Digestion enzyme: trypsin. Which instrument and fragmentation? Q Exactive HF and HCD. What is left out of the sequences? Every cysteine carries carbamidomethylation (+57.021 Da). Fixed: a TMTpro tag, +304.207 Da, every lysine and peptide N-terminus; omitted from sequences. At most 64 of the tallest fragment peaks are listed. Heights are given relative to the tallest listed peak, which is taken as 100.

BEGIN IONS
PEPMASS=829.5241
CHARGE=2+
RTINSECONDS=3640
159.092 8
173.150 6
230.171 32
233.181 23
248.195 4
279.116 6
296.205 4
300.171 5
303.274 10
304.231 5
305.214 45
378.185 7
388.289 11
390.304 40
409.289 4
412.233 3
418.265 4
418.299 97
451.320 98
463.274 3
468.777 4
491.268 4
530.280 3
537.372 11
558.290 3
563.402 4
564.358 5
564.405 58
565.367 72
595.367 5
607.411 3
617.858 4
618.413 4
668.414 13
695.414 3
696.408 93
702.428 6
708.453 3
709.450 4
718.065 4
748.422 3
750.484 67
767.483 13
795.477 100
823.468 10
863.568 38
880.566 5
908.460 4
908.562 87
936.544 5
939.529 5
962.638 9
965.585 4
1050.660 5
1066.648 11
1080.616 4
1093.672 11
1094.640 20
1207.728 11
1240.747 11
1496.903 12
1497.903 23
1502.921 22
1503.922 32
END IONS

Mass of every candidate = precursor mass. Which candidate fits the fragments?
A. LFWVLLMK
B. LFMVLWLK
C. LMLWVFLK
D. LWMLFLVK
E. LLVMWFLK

B, sequence LFMVLWLK.

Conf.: 99%
Labelled peaks: 451.32 y1 +K; 564.41 y2 +L; 750.48 y3 +W; 863.57 y4 +L; 962.64 y5 +V; 1093.67 y6 +M; 1240.75 y7 +F; 418.30 b1 +L; 565.37 b2 +F; 696.41 b3 +M; 795.48 b4 +V; 908.56 b5 +L; 1094.64 b6 +W; 1207.73 b7 +L; 390.30 a1; 537.37 a2; 668.41 a3; 767.48 a4; 880.57 a5; 1066.65 a6; 279.12 internal-FM; 300.17 internal-LW; 378.19 internal-FMV; 491.27 internal-FMVL; 530.28 internal-MVLW; 159.09 imm(W); 305.21 cleaved tag